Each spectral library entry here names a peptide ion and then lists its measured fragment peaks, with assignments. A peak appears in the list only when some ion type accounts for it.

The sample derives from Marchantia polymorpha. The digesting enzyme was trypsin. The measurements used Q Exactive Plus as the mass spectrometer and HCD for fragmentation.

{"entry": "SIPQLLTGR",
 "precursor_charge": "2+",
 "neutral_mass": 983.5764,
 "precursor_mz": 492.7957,
 "peaks": [[159.076,0.06,"internal TG"],[173.128,0.67,"a2"],[175.118,0.17,"y1"],[198.123,0.06,"internal PQ-28"],[201.123,0.14,"b2"],[226.118,0.35,"internal PQ"],[333.187,0.09,"y3"],[339.202,0.10,"internal IPQ"],[384.223,0.17,"y7-17^2"],[392.736,1.00,"y7^2"],[446.271,0.16,"y4"],[559.355,0.44,"y5"],[687.411,0.20,"y6"],[784.466,0.56,"y7"]]}
Certainty: 99%

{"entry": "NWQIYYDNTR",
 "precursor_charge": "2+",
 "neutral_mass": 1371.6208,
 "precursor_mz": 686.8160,
 "peaks": [[101.071,0.36,"immonium Q"],[136.076,0.28,"immonium Y"],[159.091,0.30,"immonium W"],[175.119,0.35,"y1"],[273.134,0.85,"a2"],[284.102,0.20,"b2-17"],[301.129,0.39,"b2"],[390.209,0.35,"y3"],[412.159,0.09,"b3-17"],[429.187,0.50,"b3"],[505.235,0.16,"y4"],[527.747,0.09,"y8-18^2"],[668.295,0.29,"y5"],[831.359,1.00,"y6"],[944.445,0.83,"y7"],[1055.476,0.22,"y8-17"],[1072.502,0.57,"y8"]]}
Certainty: 99%

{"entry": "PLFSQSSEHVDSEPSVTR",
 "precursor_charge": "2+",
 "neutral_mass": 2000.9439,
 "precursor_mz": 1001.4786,
 "peaks": [[112.087,0.26,"immonium R-17"],[120.080,0.25,"immonium F"],[175.119,0.59,"y1"],[276.167,0.25,"y2"],[559.318,1.00,"y5"],[775.389,0.46,"y7"],[890.413,0.52,"y8"],[896.405,0.89,"y16^2"],[989.473,0.35,"y9"],[992.459,0.91,"precursor-18^2"],[1126.539,0.69,"y10"],[1429.621,0.40,"y13"],[1644.714,0.35,"y15"]]}
Certainty: 99%

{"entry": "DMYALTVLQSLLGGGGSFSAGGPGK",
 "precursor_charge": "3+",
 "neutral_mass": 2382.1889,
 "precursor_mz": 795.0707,
 "peaks": [[101.071,0.07,"immonium Q"],[120.080,0.12,"immonium F"],[136.075,0.32,"immonium Y"],[147.112,0.07,"y1"],[173.128,0.09,"internal TV-28"],[201.122,0.20,"internal TV"],[219.079,0.33,"a2"],[242.148,0.09,"internal LQ"],[247.073,0.35,"b2"],[301.186,0.15,"y3"],[314.206,0.06,"internal LTV"],[358.205,0.14,"y4"],[410.136,0.33,"b3"],[415.227,0.18,"y5"],[481.172,0.28,"b4"],[486.261,0.17,"y6"],[518.246,0.07,"y13^2"],[573.294,0.23,"y7"],[574.781,0.08,"y14^2"],[594.256,0.10,"b5"],[677.288,0.08,"b6-18"],[720.357,0.15,"y8"],[776.356,0.22,"b7-18"],[807.391,0.09,"y9"],[864.415,0.15,"y10"],[907.449,0.06,"b8"],[921.431,0.17,"y11"],[978.454,0.31,"y12"],[1035.481,1.00,"y13"],[1104.523,0.08,"b10-18"],[1148.560,0.38,"y14"],[1348.666,0.11,"y16"]]}
Certainty: 99%

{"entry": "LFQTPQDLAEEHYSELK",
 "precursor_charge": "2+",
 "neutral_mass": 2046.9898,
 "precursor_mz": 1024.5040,
 "peaks": [[101.071,0.35,"immonium Q"],[120.081,0.15,"immonium F"],[147.112,0.09,"y1"],[202.118,0.08,"internal QT-28"],[212.102,0.15,"internal QT-18"],[226.118,0.07,"internal PQ"],[230.113,0.28,"internal QT"],[233.164,0.26,"a2"],[260.196,0.14,"y2"],[261.159,0.26,"b2"],[276.134,0.13,"internal FQ"],[341.145,0.13,"internal PQD"],[377.181,0.10,"internal FQT"],[389.217,0.37,"b3"],[472.254,0.10,"b4-18"],[476.271,0.14,"y4"],[490.265,0.26,"b4"],[639.333,0.11,"y5"],[776.395,0.24,"y6"],[779.871,0.70,"y13^2"],[830.396,0.27,"b7"],[885.425,0.11,"y15-18^2"],[905.435,0.13,"y7"],[1015.499,0.14,"precursor-18^2"],[1015.994,0.20,"precursor-17^2"],[1034.480,0.13,"y8"],[1105.516,0.26,"y9"],[1218.596,0.19,"y10"],[1333.621,0.14,"y11"],[1558.736,1.00,"y13"]]}
Certainty: 99%

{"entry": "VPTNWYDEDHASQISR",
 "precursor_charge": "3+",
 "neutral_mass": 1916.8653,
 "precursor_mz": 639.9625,
 "peaks": [[110.071,0.52,"immonium H"],[136.075,0.24,"immonium Y"],[159.091,0.26,"immonium W"],[169.133,0.39,"a2"],[171.113,0.37,"internal PT-28"],[175.118,0.44,"y1"],[197.128,0.27,"b2"],[199.107,0.38,"internal PT"],[216.097,0.23,"internal TN"],[262.151,0.18,"y2"],[295.139,0.19,"internal PTN-18"],[313.148,0.19,"internal PTN"],[399.716,0.42,"y7^2"],[457.227,0.20,"y8^2"],[521.745,0.18,"y9^2"],[579.260,0.25,"y10^2"],[590.324,0.56,"y5"],[606.939,1.00,"y15^3"],[660.793,0.82,"y11^2"],[753.831,0.71,"y12^2"],[798.418,0.29,"y7"],[802.339,0.27,"y13-17^2"],[810.852,0.64,"y13^2"],[861.377,0.97,"y14^2"],[909.901,0.24,"y15^2"],[913.441,0.17,"y8"],[1042.487,0.15,"y9"],[1157.525,0.41,"y10"],[1320.563,0.28,"y11"]]}
Certainty: 99%